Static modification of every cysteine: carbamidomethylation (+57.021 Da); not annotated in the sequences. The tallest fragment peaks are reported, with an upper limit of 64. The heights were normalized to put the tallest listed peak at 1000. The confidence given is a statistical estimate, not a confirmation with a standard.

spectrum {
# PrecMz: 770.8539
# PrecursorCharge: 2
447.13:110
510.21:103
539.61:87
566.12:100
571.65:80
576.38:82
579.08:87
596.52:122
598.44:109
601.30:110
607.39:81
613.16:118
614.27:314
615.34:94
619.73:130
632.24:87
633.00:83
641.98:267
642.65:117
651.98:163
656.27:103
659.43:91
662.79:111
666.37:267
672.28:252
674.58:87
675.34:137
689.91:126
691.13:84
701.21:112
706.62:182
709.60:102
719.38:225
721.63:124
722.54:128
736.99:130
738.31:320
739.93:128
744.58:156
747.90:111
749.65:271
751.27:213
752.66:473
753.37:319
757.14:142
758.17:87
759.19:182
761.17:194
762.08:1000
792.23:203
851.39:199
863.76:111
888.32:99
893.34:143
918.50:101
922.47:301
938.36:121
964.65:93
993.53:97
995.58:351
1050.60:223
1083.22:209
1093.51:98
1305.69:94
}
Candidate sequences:
1. EM(ox)LTGAAIM(ox)DEATR	99%
Chemical formula: C61H105N17O25S2
Calculated mass: 1539.6909 Da
Mass error: +1.5 ppm
Bond coverage: 7 of 13
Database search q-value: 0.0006
From protein: Glucose-6-phosphate isomerase (KP509_23G047400, A0A8T2S1V8)
Location: 345-358
Taxon: Ceratopteris richardii
Peaks accounted for: 762.08 -> parent-H2O++; 738.31 -> y6; 922.47 -> y8; 672.28 -> b7-H2O; 1050.60 -> y10; 851.39 -> y7; 706.62 -> y13++; 601.30 -> b6-H2O; 993.53 -> y9; 576.38 -> y11++

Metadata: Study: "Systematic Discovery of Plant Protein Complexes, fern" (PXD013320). The biological source of the sample is Ceratopteris richardii. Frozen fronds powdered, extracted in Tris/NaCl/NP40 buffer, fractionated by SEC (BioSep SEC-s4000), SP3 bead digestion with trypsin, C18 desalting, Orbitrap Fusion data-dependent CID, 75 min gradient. The sample: run type: fraction series; material: frond extract; extract: native extract, size exclusion chromatography. Protein cleavage by trypsin. Source instrument: Orbitrap Fusion. MS2 resolution: low (0.5 m/z tolerance).